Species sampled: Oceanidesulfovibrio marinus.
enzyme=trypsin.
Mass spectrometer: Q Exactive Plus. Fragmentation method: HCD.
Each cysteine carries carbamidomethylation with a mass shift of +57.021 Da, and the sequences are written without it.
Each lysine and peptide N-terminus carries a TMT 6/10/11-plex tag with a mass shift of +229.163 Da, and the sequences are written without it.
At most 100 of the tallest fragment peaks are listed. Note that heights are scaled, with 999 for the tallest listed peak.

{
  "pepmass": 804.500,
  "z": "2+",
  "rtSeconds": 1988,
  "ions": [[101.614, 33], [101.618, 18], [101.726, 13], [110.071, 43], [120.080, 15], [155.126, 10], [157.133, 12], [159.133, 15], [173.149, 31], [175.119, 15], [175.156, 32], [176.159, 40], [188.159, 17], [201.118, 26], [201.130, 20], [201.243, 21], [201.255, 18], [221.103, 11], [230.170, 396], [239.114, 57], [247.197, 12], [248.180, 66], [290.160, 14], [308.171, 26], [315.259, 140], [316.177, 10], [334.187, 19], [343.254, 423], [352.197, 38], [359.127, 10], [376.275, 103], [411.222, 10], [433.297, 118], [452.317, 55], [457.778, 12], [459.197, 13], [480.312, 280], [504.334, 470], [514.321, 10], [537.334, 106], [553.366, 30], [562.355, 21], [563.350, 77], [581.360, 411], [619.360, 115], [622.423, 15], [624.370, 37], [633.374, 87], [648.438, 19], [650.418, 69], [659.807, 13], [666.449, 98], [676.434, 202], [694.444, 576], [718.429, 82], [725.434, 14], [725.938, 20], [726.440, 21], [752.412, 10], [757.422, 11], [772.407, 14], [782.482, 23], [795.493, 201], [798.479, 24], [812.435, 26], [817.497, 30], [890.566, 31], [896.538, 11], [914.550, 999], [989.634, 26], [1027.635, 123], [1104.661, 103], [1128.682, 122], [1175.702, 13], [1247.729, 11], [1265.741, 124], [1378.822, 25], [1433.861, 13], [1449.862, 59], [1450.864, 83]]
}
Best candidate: LHTIPVVDAGK (confidence 99%)
Modified residues: only the fixed ones; Molecular formula: C68[13C]8H128N16[15N]2O19; Matched intensity: 84%; Bond coverage: 10 of 10; Protein match: CBS domain-containing protein (DQK91_06750, A0A6P1ZIB9); Protein's organism: Oceanidesulfovibrio marinus; Neutral mass: 1606.985 Da; Residues whose order the peaks leave open: none
Assignments: 914.550 is y7, 694.444 is b4, 504.334 is y3, 343.254 is b1, 581.360 is b3, 230.170 is whole tag, 480.312 is b2, 676.434 is b4-H2O, 795.493 is prec-H2O 2+, 315.259 is a1, 1265.741 is y10, 1027.635 is y8, 1128.682 is y9, 433.297 is y2, 619.360 is y4, 376.275 is y1, 1104.661 is b8, 666.449 is a4, 633.374 is y10 2+, 718.429 is y5, 563.350 is b3-H2O, 239.114 is internal-HT, 452.317 is a2, 110.071 is H immonium, 352.197 is internal-HTI, 624.370 is y10-H2O 2+, 890.566 is b6, 817.497 is y6, 553.366 is a3, 989.634 is b7, 334.187 is internal-HTI-H2O, 1175.702 is b9, 457.778 is y7 2+, 1247.729 is y10-H2O, 896.538 is y7-H2O, 221.103 is internal-HT-H2O, 411.222 is internal-PVVD, 514.321 is y8 2+